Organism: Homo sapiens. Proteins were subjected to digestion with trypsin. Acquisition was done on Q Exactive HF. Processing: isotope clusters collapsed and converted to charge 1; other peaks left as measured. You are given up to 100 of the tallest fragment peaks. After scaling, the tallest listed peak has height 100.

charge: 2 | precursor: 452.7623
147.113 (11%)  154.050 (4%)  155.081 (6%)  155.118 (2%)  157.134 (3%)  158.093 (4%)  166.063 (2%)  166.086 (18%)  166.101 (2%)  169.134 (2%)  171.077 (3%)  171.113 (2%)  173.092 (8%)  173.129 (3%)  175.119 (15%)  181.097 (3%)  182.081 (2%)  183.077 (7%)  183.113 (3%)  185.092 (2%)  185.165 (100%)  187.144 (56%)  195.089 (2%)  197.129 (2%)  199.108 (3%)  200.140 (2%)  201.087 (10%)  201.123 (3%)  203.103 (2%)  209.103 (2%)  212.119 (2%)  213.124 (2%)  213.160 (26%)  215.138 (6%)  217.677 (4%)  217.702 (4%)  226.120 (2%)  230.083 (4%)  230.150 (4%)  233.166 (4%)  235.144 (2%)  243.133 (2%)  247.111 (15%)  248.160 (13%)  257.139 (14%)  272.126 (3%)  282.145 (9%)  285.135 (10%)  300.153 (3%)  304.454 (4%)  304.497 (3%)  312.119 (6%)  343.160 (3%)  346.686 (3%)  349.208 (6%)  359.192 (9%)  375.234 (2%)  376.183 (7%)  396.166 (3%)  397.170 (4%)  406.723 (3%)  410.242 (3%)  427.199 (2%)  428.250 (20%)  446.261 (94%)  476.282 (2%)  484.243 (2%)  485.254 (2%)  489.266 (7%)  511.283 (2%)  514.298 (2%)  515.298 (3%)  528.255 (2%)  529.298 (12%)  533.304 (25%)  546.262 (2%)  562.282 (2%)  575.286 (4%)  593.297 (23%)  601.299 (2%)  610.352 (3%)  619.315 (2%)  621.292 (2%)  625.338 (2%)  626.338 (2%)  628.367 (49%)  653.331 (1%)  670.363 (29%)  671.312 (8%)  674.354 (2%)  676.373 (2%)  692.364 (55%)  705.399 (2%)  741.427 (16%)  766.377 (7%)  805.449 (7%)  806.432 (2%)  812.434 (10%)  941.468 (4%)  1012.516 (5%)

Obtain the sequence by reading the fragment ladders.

The neutral mass is 903.510 Da for the 2+ precursor at m/z 452.7623.

Beginning at water plus a proton (19.018), read the y ions from the C-terminus:
y1 147.113: +128.095 = K
y2 248.160: +101.047 = T
y3 349.208: +101.048 = T
y4 446.261: +97.053 = P
y5 593.297: +147.036 = M(+15.99)
y6 692.364: +99.067 = V
y7 805.449: +113.085 = L/I
Step from the last y ion to MH+: 99.07 = V

The match is the peptide VIVM[Oxidation]PTTK. Its calculated mass is 903.510 Da. Note that the steps do not separate L from I.

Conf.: 0.99
Peaks accounted for:
mz,ion
185.165,a2
446.261,y4
692.364,y6
628.367,y6-CH4SO
213.160,b2
593.297,y5
428.250,y4-H2O
247.111,int(VM[Oxidation])
248.160,y2
529.298,y5-CH4SO
147.113,y1
282.145,int(PTT-H2O)
805.449,y7
349.208,y3
230.150,y2-H2O
575.286,y5-H2O
346.686,y6 2+
300.153,int(PTT)
199.108,int(PT)
181.097,int(PT-H2O)
203.103,int(TT)
171.113,int(PT-CO)
674.354,y6-H2O
185.092,int(TT-H2O)